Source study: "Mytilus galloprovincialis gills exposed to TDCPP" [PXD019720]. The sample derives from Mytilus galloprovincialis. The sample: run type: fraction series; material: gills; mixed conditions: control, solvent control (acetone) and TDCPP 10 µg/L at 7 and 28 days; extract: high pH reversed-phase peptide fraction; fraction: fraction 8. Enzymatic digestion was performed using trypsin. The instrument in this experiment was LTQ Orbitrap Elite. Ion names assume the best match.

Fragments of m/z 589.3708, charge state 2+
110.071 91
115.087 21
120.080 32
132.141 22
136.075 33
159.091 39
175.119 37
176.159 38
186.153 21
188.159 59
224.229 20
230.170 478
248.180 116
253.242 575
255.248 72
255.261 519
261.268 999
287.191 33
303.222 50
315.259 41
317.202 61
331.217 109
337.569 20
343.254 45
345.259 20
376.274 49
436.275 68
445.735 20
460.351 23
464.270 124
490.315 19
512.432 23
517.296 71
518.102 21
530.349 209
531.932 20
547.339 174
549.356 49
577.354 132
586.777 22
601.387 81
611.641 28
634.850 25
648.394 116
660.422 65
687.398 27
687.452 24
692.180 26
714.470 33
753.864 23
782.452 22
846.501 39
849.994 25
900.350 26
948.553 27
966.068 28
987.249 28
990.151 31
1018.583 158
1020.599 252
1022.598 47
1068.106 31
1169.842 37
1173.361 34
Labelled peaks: 230.17 intact tag, 530.35 y3, 577.35 b3, 464.27 b2, 648.39 b4, 601.39 y4, 436.28 a2, 317.20 b1, 549.36 a3, 376.27 y1, 714.47 y5, 120.08 imm. F
Possible identities:
- (+229.16)-SFIAPGK(+229.16), probability 0.98
Mods: a TMT 6/10/11-plex tag on the N-terminus and a TMT 6/10/11-plex tag on K7; Molecular formula: C50[13C]8H94N10[15N]2O13; Theoretical neutral mass: 1176.7272 Da; Precursor error: -0.2 ppm; Bond coverage: 5 of 6; Residues the ladder does not order: P5-G6